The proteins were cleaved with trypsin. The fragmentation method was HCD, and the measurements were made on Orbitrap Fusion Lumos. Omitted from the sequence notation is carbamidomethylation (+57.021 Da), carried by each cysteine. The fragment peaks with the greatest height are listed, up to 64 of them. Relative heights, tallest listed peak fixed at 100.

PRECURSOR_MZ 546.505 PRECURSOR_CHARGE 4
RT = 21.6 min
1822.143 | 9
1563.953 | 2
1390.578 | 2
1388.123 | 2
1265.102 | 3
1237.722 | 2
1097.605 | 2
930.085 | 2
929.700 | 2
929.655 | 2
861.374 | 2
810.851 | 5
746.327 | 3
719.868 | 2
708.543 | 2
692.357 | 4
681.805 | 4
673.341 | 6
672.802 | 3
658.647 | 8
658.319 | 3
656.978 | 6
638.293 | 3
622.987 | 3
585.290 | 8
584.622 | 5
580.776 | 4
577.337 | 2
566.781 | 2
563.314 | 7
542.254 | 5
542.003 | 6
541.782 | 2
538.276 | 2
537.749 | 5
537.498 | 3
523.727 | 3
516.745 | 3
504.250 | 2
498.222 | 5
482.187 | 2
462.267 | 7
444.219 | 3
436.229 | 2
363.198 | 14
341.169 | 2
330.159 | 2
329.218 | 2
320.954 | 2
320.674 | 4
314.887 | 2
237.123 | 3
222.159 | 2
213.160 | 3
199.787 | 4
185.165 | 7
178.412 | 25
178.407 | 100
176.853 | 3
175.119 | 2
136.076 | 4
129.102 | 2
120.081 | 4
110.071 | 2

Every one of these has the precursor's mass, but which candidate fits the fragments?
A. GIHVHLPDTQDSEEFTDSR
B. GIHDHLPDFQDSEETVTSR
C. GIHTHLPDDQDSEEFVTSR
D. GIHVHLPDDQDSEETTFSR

B, namely GIHDHLPDFQDSEETVTSR. The matched b and y ions number 1 for A, 13 for B, 5 for C and 1 for D.

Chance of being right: 99%
Peak annotations:
- 110.071: immonium H
- 120.081: immonium F
- 175.119: y1
- 363.198: y3
- 462.267: y4
- 516.745: b9^2
- 542.003: p-18^4
- 542.254: p-17^4
- 563.314: y5
- 580.776: b10^2
- 638.293: b11^2
- 672.802: b12-18^2
- 673.341: b6
- 681.805: b12^2
- 692.357: y6
- 746.327: b13^2
- 810.851: b14^2
- 861.374: b15^2